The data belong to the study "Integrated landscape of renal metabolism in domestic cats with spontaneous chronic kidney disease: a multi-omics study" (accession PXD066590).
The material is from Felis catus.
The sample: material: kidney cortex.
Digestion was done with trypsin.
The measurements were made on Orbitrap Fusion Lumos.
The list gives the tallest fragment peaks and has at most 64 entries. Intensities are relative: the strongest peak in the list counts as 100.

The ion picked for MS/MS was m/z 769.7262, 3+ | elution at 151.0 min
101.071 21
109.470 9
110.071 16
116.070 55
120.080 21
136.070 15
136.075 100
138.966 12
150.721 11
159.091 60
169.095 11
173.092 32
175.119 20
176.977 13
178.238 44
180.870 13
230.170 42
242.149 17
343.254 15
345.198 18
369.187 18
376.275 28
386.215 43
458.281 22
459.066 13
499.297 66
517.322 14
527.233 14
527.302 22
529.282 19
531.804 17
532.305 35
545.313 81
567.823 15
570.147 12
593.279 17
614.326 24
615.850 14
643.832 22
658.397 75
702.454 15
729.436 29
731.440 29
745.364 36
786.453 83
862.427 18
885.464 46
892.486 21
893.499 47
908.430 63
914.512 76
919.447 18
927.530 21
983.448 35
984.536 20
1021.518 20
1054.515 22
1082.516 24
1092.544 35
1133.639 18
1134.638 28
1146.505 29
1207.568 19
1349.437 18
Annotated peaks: 136.075 -> Y immonium, 786.453 -> b5, 545.313 -> b3, 914.512 -> b6, 658.397 -> b4, 499.297 -> y4, 908.430 -> y7, 159.091 -> W immonium, 386.215 -> y3, 230.170 -> intact tag, 745.364 -> y6, 1092.544 -> y9, 614.326 -> y5, 527.302 -> b3-H2O, 458.281 -> b2, 101.071 -> Q immonium, 1021.518 -> y8, 175.119 -> y1, 1207.568 -> y10, 345.198 -> b1, 369.187 -> y3-NH3, 242.149 -> internal IQ, 517.322 -> a3
Peptide candidates: {"(tmt)-DLSIQQWDALYMDLPNR": "99%"}
Formula: C100[13C]4H160N25[15N]O31S
Mass error: -0.0 ppm
Matched intensity: 52%
Bonds covered: 15 of 16
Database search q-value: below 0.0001
Protein's organism: Felis catus
Residues the ladder does not order: P15-N16